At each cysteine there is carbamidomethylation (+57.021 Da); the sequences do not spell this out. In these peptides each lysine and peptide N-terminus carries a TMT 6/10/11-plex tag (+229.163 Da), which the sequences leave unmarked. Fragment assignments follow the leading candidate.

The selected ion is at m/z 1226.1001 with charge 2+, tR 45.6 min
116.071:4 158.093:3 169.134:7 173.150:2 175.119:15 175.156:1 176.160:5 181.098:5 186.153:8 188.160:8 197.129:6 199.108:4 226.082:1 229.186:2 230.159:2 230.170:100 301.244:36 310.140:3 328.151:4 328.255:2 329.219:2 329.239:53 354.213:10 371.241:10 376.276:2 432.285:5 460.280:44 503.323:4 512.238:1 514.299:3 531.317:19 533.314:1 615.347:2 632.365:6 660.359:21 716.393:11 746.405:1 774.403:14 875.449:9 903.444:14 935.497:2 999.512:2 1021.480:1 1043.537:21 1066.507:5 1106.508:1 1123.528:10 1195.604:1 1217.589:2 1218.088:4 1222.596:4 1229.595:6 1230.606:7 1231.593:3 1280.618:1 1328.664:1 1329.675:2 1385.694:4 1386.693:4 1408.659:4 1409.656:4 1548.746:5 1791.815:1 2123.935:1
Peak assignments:
ion	m/z
y1-NH3	158.093
PV-CO internal	169.134
y1	175.119
PT-H2O internal	181.098
PV internal	197.129
PT internal	199.108
whole tag	230.170
a1	301.244
EPT-H2O internal	310.140
EPT internal	328.151
b1	329.239
y3-NH3	354.213
y3	371.241
a2	432.285
b2	460.280
a3	503.323
y4	514.299
b3	531.317
y5	615.347
a4	632.365
b4	660.359
y6	716.393
a5	746.405
b5	774.403
a6	875.449
b6	903.444
y9	1043.537
b7	1066.507
b8-NH3	1106.508
b8	1123.528
p-NH3++	1217.589
p-NH3++ isotope	1218.088
b9	1222.596
y11	1229.595
y11 isotope	1230.606
y12	1328.664
y12 isotope	1329.675
y13	1385.694
y13 isotope	1386.693
b11	1408.659
b11 isotope	1409.656
y14	1548.746
Ranking:
1) VMAENEYGVGEPTETTE[Methyl]PVR | 90%
Modifications: methylation on E17
Error: +0.7 ppm
Share of listed intensity explained: 90%
Cleavages seen: 15 of 19
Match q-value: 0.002
Source protein: Titin (Ttn, A2ASS6)
Protein positions: 22730-22749
Protein's organism: Mus musculus
Observed mass: 2450.186 Da
Order not fixed by the main ion series: G10-E11, P12-E14, P18-V19

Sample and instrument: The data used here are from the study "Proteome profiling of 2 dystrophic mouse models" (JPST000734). The sample was sourced from Mus musculus. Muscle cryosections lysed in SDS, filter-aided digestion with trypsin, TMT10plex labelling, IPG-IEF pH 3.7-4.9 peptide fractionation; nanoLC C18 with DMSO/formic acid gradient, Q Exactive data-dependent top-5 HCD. Recorded for this sample: strain: C57BL/6 background; material: tibialis anterior muscle; health: mixed: healthy and Duchenne muscular dystrophy models; time: 16 weeks of age; multiplexed genotypes: wild type, mdx, mdx52 (3 mice each); fraction: IEF fraction 26. The digestion used trypsin. Data were collected with HCD fragmentation on Q Exactive.